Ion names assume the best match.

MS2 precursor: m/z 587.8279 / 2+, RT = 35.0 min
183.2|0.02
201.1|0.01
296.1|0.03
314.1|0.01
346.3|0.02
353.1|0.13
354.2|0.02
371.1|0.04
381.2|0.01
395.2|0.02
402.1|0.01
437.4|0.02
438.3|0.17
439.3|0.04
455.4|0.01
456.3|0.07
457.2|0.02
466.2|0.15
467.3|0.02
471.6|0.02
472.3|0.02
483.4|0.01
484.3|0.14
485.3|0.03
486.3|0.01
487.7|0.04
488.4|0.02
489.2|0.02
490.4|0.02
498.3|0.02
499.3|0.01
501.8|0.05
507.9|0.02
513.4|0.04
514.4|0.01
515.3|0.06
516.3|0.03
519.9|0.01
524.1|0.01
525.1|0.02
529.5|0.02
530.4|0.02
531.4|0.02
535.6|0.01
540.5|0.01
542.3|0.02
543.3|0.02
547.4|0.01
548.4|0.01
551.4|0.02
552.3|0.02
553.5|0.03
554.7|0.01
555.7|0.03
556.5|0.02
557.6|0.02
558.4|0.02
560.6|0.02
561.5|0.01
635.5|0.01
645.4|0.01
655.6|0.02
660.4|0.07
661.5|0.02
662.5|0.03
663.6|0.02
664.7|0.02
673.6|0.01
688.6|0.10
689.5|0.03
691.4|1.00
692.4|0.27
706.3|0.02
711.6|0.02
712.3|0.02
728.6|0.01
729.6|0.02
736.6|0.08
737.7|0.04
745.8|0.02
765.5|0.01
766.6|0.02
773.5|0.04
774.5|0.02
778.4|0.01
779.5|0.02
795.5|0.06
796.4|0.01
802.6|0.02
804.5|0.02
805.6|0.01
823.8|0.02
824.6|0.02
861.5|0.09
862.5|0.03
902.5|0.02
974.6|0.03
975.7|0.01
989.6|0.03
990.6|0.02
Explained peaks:
691.4: y7
804.5: y8
861.5: y9
974.6: y10
371.1: b4
484.3: b5
296.1: b3-H2O
353.1: b4-H2O
466.2: b5-H2O
456.3: a5
354.2: b4-H2O 13C
467.3: b5-H2O 13C
485.3: b5 13C
692.4: y7 13C
805.6: y8 13C
862.5: y9 13C
975.7: y10 13C
Best match: EALGIPAAASFK 0.75
Measured neutral mass: 1173.641 Da

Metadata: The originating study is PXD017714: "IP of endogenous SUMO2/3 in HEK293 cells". The material is from Homo sapiens. Recorded for this sample: strain: HEK293 Flp-In T-REx; material: cells; genotype: tetracycline-inducible BirA*-glucocorticoid receptor (wild type GR); treatment: vehicle (ethanol); time: 2 h; temperature: heat shock 43 °C; extract: SUMO2/3 immunoprecipitation. Proteolytic enzyme: trypsin. The measurements used LTQ Orbitrap Elite as the mass spectrometer and CID for fragmentation. MS2 resolution: low (0.5 m/z tolerance).